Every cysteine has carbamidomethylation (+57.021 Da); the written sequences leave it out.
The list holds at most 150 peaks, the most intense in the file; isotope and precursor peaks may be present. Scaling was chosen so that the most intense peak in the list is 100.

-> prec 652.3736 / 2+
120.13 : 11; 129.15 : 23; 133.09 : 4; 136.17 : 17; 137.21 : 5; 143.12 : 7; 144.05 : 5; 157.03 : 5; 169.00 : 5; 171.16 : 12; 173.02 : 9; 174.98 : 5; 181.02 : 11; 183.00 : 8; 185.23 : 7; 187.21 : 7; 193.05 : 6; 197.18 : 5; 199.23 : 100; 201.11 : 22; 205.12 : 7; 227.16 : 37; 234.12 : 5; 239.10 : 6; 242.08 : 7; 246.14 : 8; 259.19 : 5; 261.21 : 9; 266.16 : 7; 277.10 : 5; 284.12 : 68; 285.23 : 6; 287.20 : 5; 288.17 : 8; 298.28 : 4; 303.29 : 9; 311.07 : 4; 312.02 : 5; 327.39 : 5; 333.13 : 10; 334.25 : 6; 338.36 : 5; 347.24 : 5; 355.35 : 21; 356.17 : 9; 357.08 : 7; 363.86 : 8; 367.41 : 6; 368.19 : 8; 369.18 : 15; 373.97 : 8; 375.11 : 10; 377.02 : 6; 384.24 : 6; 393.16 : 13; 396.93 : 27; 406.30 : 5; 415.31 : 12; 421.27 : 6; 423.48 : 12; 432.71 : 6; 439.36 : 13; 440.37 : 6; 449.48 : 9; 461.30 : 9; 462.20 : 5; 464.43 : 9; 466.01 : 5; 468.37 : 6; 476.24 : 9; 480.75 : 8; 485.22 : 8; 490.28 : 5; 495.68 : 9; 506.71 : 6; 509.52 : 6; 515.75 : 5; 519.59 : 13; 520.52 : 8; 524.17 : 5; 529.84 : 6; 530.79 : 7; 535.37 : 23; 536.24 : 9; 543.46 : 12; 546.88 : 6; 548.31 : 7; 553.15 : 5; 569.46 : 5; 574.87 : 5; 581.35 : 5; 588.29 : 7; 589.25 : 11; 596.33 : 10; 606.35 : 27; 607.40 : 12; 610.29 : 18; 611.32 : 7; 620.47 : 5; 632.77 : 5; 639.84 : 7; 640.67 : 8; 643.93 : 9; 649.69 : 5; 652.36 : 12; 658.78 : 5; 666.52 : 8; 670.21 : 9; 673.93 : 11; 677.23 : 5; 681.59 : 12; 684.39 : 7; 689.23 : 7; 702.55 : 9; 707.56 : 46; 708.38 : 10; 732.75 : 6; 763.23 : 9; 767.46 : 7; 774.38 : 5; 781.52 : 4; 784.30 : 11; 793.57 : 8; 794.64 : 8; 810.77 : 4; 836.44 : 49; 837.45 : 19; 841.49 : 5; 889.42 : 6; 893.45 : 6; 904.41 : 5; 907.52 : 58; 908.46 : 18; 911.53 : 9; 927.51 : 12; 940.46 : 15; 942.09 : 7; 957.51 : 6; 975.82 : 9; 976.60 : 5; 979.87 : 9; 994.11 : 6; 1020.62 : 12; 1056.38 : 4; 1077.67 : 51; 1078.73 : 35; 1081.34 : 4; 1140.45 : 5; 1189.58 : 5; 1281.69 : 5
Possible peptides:
1) IIGLAETAAAFAR (99%)
Modified residues: none | Formula: C59H98N16O17 | Mass error: +2.3 ppm | Observed mass: 1302.733 Da
Peak identities: 199.23 -> a2 | 284.12 -> b3 | 907.52 -> y9 | 1077.67 -> y11 | 836.44 -> y8 | 707.56 -> y7 | 227.16 -> b2 | 1078.73 -> y11 M+1 | 606.35 -> y6 | 535.37 -> y5 | 837.45 -> y8 M+1 | 908.46 -> y9 M+1 | 369.18 -> a4 | 393.16 -> y3 | 607.40 -> y6 M+1 | 1020.62 -> y10 | 120.13 -> imm. F | 589.25 -> y6-NH3 | 708.38 -> y7 M+1 | 911.53 -> b10 | 536.24 -> y5 M+1 | 464.43 -> y4 | 246.14 -> y2 | 266.16 -> b3-H2O | 468.37 -> b5 | 893.45 -> b10-H2O | 889.42 -> y9-H2O | 174.98 -> y1

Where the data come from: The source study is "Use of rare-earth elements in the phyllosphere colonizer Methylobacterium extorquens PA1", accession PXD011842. The sample derives from Methylorubrum extorquens PA1. Experimental condition: strain: PA1; material: bacterial cells. The proteins underwent trypsin digestion. The measurements used Orbitrap Fusion as the mass spectrometer and HCD for fragmentation. Fragment m/z values are accurate only to about 0.5.